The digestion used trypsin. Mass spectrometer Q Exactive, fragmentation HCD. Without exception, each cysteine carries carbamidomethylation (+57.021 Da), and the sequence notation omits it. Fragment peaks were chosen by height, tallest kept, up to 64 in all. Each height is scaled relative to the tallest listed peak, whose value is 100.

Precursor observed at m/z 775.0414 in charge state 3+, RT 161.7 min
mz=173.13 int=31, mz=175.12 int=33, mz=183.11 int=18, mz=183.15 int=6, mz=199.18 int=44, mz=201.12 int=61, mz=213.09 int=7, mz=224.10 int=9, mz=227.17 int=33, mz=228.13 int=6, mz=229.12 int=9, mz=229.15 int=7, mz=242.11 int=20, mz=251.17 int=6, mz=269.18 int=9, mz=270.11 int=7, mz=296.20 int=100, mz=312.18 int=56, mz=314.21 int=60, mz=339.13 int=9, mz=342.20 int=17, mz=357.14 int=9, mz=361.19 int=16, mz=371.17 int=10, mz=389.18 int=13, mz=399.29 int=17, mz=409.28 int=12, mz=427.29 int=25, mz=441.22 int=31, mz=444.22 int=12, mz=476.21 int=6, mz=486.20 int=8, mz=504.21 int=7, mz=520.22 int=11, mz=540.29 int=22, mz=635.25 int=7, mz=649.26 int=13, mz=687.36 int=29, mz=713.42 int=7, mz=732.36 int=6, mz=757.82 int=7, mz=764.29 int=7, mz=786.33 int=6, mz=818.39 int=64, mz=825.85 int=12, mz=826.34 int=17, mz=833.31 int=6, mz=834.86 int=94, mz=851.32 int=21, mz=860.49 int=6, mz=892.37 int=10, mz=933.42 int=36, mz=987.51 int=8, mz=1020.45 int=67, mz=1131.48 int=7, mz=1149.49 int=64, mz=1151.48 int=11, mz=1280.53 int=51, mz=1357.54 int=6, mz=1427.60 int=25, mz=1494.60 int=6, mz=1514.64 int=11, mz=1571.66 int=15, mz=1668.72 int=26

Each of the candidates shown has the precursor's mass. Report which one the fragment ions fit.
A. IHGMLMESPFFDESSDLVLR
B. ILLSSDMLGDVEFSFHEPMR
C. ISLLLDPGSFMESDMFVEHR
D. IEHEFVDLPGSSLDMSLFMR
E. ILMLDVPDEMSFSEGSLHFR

Selected: C, ISLLLDPGSFMESDMFVEHR.

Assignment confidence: 0.99
Peaks accounted for: a2 = 173.13, y1 = 175.12, b2-18 = 183.11, LL-28 internal = 199.18, b2 = 201.12, DP internal = 213.09, PGS-18 internal = 224.10, LL internal = 227.17, LD internal = 229.12, PGS internal = 242.11, DPG internal = 270.11, b3-18 = 296.20, y2 = 312.18, b3 = 314.21, LLD internal = 342.20, DPGS internal = 357.14, PGSF internal = 389.18, a4 = 399.29, b4-18 = 409.28, b4 = 427.29, y3 = 441.22, y4 = 540.29, PGSFME internal = 649.26, y5 = 687.36, y12^2 = 757.82, y13^2 = 786.33, y6 = 818.39, y14-18^2 = 825.85, y14-17^2 = 826.34, y14^2 = 834.86, y15^2 = 892.37, y7 = 933.42, y8 = 1020.45, y9-18 = 1131.48, y9 = 1149.49, y10 = 1280.53, y11 = 1427.60, y12 = 1514.64, y13 = 1571.66, y14 = 1668.72